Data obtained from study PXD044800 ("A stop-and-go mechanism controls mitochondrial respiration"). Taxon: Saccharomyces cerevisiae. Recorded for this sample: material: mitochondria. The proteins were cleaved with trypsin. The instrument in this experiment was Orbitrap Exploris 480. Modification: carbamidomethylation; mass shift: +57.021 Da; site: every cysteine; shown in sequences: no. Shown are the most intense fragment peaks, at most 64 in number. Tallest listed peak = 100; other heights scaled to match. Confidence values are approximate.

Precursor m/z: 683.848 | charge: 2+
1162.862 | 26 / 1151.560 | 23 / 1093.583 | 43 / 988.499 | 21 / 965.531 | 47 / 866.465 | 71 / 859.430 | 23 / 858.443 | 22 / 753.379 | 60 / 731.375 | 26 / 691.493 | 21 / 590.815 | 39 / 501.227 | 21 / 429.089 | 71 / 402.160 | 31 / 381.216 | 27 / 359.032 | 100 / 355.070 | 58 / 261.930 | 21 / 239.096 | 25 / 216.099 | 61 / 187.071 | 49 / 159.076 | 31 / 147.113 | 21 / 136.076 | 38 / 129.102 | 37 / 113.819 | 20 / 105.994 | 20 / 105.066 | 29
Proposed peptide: DASGAVIKEDYAK
Confidence in the match: firm, 99%
Formula: C59H95N15O22; Matched intensity: 53%; Bond coverage: 7 of 12; Protein match: Carboxylic acid transporter protein homolog (JEN1, P36035); Location: 523-535; Taxon: Saccharomyces cerevisiae; Order not fixed by the main ion series: D1-A2, G4-A5, K8-D10, Y11-A12
What each peak is:
* 866.465 = y7
* 216.099 = int. ASG
* 753.379 = y6
* 187.071 = b2
* 965.531 = y8
* 1093.583 = y10
* 590.815 = y11++
* 136.076 = imm. Y
* 129.102 = y1-H2O
* 159.076 = a2
* 402.160 = b5
* 381.216 = y3
* 501.227 = b6
* 147.113 = y1